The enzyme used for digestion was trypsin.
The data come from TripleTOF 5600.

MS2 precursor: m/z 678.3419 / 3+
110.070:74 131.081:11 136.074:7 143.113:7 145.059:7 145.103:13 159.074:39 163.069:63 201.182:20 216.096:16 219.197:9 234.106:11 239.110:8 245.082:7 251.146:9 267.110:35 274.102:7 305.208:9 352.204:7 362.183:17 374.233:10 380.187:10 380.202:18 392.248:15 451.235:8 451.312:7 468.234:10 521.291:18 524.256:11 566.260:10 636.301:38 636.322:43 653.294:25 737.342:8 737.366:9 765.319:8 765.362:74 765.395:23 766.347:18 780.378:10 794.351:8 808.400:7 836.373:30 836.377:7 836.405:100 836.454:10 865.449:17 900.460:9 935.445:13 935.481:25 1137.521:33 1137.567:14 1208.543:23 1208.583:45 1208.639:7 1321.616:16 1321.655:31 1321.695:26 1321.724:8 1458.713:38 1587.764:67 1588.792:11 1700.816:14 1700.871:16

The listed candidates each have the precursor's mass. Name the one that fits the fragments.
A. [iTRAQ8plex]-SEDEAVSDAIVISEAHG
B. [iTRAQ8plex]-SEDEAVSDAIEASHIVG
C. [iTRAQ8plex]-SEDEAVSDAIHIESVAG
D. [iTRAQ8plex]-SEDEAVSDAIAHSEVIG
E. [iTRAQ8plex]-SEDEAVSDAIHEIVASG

Best fit: E
Matching b and y ions: 9 for A, 9 for B, 11 for C, 9 for D and 15 for E.

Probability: 0.99
Peaks accounted for: 110.07 = imm. H, 145.06 = y2-H2O+, 163.07 = y2+, 216.10 = y3-H2O+, 234.11 = y3+, 267.11 = HE internal, 392.25 = b1+, 451.24 = AIHE internal, 521.29 = b2+, 636.32 = b3+, 737.37 = a4+, 765.36 = b4+, 808.40 = a5+, 836.41 = b5+, 900.46 = b14++, 935.45 = b6+, 1137.52 = b8+, 1208.54 = b9+, 1321.66 = b10+, 1458.71 = b11+, 1587.76 = b12+, 1700.82 = b13+